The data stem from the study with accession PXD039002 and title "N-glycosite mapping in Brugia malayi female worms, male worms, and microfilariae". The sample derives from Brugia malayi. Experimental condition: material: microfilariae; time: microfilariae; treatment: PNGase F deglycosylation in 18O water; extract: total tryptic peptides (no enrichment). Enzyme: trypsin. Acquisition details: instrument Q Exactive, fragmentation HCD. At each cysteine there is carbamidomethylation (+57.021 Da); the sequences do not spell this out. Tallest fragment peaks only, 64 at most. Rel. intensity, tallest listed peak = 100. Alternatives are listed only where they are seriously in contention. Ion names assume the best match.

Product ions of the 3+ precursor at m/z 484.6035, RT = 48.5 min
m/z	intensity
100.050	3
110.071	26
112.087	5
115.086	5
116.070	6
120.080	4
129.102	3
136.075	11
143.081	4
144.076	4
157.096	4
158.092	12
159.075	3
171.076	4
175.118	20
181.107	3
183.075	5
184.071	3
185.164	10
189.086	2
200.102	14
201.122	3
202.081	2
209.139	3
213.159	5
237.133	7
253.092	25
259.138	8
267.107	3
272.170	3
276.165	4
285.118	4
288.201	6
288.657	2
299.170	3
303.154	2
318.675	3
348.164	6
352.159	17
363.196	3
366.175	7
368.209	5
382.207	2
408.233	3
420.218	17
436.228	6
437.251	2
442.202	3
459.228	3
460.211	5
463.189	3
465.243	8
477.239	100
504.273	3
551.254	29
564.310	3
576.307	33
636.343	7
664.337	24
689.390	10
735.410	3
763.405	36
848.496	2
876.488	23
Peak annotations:
- y(1), 175.118
- y(2), 276.165
- y(3), 363.196
- y(4), 420.218
- y(5), 477.239
- y(6), 576.307
- y(6)^2+, 288.657
- y(7), 689.390
- b(2), 200.102
- b(3), 299.170
- b(4), 436.228
- b(5), 551.254
- b(6), 664.337
- b(7), 763.405
- b(7)^2+, 382.207
- b(8), 876.488
- y(1)-NH3, 158.092
- y(2)-NH3, 259.138
- y(5)-H2O, 459.228
- y(5)-NH3, 460.211
- b(2)-NH3, 183.075
- a(4), 408.233
- a(6), 636.343
- a(7), 735.410
- a(8), 848.496
- internal-VG-CO, 129.102
- internal-VG, 157.096
- internal-ST-H2O, 171.076
- internal-GGS-H2O, 184.071
- internal-IV-CO, 185.164
- internal-ST, 189.086
- internal-GGS, 202.081
- internal-VH-CO, 209.139
- internal-IV, 213.159
- internal-VH, 237.133
- internal-HD, 253.092
- internal-VHD, 352.159
- internal-HDI, 366.175
- internal-VHDI, 465.243
- imm. H, 110.071
- imm. R-NH3, 112.087
ID: AQVHDIVLVGGSTR [almost certain]
Modifications: none | Elemental formula: C62H106N20O20 | Monoisotopic mass: 1450.7892 Da | Matched intensity: 85% | Bonds covered: 12 of 13 | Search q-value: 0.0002